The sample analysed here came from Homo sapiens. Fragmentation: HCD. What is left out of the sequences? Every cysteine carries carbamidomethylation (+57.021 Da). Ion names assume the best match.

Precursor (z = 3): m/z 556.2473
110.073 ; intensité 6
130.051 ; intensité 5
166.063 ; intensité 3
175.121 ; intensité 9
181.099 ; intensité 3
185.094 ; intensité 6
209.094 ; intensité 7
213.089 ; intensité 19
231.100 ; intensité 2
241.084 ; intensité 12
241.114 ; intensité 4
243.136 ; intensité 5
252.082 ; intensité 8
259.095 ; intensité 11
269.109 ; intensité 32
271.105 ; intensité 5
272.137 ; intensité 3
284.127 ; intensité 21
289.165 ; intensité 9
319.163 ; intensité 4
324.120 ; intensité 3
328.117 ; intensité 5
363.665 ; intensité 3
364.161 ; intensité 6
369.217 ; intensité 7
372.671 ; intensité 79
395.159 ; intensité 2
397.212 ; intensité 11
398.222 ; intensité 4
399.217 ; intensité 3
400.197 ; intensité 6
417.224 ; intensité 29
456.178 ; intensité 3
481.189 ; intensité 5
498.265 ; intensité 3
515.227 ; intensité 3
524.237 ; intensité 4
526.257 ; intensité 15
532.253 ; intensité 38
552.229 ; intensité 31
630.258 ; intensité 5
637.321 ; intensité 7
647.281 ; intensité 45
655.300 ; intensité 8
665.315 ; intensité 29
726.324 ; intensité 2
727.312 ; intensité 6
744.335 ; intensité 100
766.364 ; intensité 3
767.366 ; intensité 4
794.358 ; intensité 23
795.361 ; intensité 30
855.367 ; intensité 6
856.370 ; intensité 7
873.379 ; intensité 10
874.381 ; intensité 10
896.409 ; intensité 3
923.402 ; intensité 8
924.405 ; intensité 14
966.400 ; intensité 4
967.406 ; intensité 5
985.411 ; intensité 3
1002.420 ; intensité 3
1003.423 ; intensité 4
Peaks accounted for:
110.073,Imm-H
175.121,y1
185.094,internal PD-CO
213.089,internal PD
231.100,internal EE-CO
241.084,internal EE-H2O
241.114,a2
243.136,internal LE
259.095,internal EE
269.109,b2
272.137,y2-NH3
284.127,internal PDA
289.165,y2
328.117,internal PDD
363.665,y6-H2O 2+
364.161,y6-NH3 2+
372.671,y6 2+
397.212,internal PDAL
399.217,y3-H2O
400.197,y3-NH3
417.224,y3
456.178,internal PDDQ
481.189,b4
515.227,y4-NH3
524.237,a5
526.257,internal PDALE
532.253,y4
552.229,b5
630.258,y5-NH3
637.321,a6
647.281,y5
655.300,internal PDALEE
665.315,b6
726.324,y6-H2O
727.312,y6-NH3
744.335,y6
766.364,a7
794.358,b7
855.367,y7-H2O
873.379,y7
874.381,y7 iso1
923.402,b8
1002.420,y8
1003.423,y8 iso1
Call: MHPDALEEPDDQNR
Assignment confidence: very high
Calculated monoisotopic mass: 1665.7053 Da | Explained intensity: 84%